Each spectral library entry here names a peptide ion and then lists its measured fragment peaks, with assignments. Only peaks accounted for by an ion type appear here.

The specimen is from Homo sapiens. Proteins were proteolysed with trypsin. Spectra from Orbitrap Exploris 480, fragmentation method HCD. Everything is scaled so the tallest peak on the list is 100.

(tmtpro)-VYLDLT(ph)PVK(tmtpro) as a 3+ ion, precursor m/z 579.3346
136.076, 9 "immonium Y"
169.134, 23 "int(PV-CO)"
197.129, 8 "int(PV)"
201.123, 10 "int(LD-CO)"
229.118, 3 "int(LD)"
305.215, 14 "whole tag"
324.224, 23 "y3^2"
365.744, 11 "y4-H3PO4^2"
376.289, 9 "a1"
392.181, 4 "int(YLD)"
404.282, 54 "b1"
422.286, 6 "y5-H3PO4^2"
451.320, 100 "y1"
539.354, 4 "a2"
546.679, 5 "precursor-H3PO4^3"
550.387, 45 "y2"
567.346, 53 "b2"
647.441, 37 "y3"
652.437, 6 "a3"
680.429, 26 "b3"
730.478, 10 "y4-H3PO4"
795.456, 89 "b4"
843.560, 4 "y5-H3PO4"
958.588, 2 "y6-H3PO4"
991.581, 14 "b6-H3PO4"
P(correct): 99%

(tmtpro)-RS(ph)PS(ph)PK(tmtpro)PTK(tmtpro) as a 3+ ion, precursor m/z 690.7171
305.215, 24 "whole tag"
397.698, 16 "b4-H3PO4^2"
451.320, 20 "y1"
461.311, 28 "b1"
530.334, 70 "b2-H3PO4"
552.367, 6 "y2"
589.891, 73 "y5^2"
649.420, 100 "y3"
658.057, 52 "precursor-H3PO4^3"
662.374, 13 "b6-H3PO4^2"
672.928, 14 "y7-H3PO4^2"
794.388, 35 "b4-H3PO4"
1178.775, 18 "y5"
P(correct): 99%

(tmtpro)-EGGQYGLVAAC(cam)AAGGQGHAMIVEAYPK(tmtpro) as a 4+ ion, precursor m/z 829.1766
110.071, 7 "immonium H"
136.076, 32 "immonium Y"
171.113, 4 "int(GL)"
201.123, 2 "int(VE-CO)"
213.160, 2 "int(LV)"
229.117, 2 "int(VE)"
232.075, 2 "int(AC(cam))"
274.690, 20 "y2^2"
300.156, 3 "int(VEA)"
303.112, 4 "int(AAC(cam))"
305.214, 10 "whole tag"
434.256, 4 "b1"
451.320, 33 "y1"
491.275, 3 "b2"
548.296, 2 "b3"
548.372, 100 "y2"
648.362, 2 "a4"
676.358, 25 "b4"
711.438, 9 "y3"
782.476, 5 "y4"
839.418, 6 "b5"
896.443, 43 "b6"
911.514, 4 "y5"
994.982, 3 "b18^2"
995.488, 6 "b18^2 iso1"
1009.528, 27 "b7"
1030.497, 5 "b19^2"
1030.998, 8 "b19^2 iso1"
1096.023, 5 "b20^2"
1096.523, 10 "b20^2 iso1"
1108.599, 9 "b8"
1152.566, 3 "b21^2"
1153.066, 7 "b21^2 iso1"
1179.638, 5 "b9"
1250.672, 3 "b10"
P(correct): 99%

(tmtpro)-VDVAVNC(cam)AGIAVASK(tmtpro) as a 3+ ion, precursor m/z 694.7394
305.215, 25 "whole tag"
404.283, 18 "b1"
451.320, 100 "y1"
491.315, 16 "a2"
519.311, 11 "b2"
538.353, 39 "y2"
609.389, 56 "y3"
618.377, 33 "b3"
661.423, 11 "a4"
689.415, 80 "b4"
708.459, 28 "y4"
779.497, 25 "y5"
788.483, 67 "b5"
902.531, 26 "b6"
1190.616, 18 "b9"
P(correct): 90%

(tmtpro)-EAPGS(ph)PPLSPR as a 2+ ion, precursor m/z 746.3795
112.087, 5 "immonium R-NH3"
158.093, 3 "y1-NH3"
175.119, 12 "y1"
255.146, 8 "y2-NH3"
272.171, 13 "y2"
305.214, 15 "whole tag"
359.204, 6 "y3"
395.230, 4 "int(PPLS)"
406.262, 8 "a1"
434.256, 39 "b1"
477.298, 5 "a2"
505.294, 40 "b2"
648.387, 7 "y6-H2O"
649.364, 11 "y6-NH3"
659.368, 5 "b4"
666.393, 100 "y6"
697.393, 14 "precursor-H3PO4^2"
728.389, 48 "b5-H3PO4"
825.442, 4 "b6-H3PO4"
889.488, 7 "y9-H3PO4"
960.530, 8 "y10-H3PO4"
P(correct): 99%